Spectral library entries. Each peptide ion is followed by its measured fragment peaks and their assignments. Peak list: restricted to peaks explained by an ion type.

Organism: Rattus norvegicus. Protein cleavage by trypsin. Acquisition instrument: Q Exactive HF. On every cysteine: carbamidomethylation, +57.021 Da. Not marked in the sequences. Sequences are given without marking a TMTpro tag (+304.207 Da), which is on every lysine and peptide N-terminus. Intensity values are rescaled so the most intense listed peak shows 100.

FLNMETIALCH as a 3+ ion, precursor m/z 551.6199
- 110.071 = 19% immonium H
- 120.081 = 4% immonium F
- 156.077 = 51% y1
- 157.134 = 3% internal-IA-CO
- 185.129 = 4% internal-IA
- 187.144 = 11% internal-TI-CO
- 215.139 = 6% internal-TI
- 228.134 = 2% internal-LN
- 233.095 = 2% internal-ME-CO
- 261.090 = 4% internal-ME
- 274.122 = 2% internal-LC
- 286.176 = 8% internal-TIA
- 298.097 = 16% y2-H2O
- 305.215 = 5% tag ion
- 316.108 = 37% y2
- 345.159 = 4% internal-ALC
- 399.260 = 2% internal-TIAL
- 415.219 = 2% internal-ETIA
- 424.288 = 9% a1
- 429.192 = 14% y3
- 452.283 = 46% b1
- 500.229 = 28% y4
- 537.373 = 3% a2
- 565.367 = 35% b2
- 613.312 = 8% y5
- 651.415 = 9% a3
- 679.410 = 100% b3
- 714.361 = 13% y6
- 782.455 = 5% a4
- 810.450 = 19% b4
- 825.392 = 4% y7-H2O
- 843.403 = 4% y7
- 911.499 = 2% a5
- 922.467 = 4% b5-NH3
- 939.492 = 8% b5
- 1022.526 = 9% b6-H2O
- 1040.541 = 3% b6
Reliability: 0.99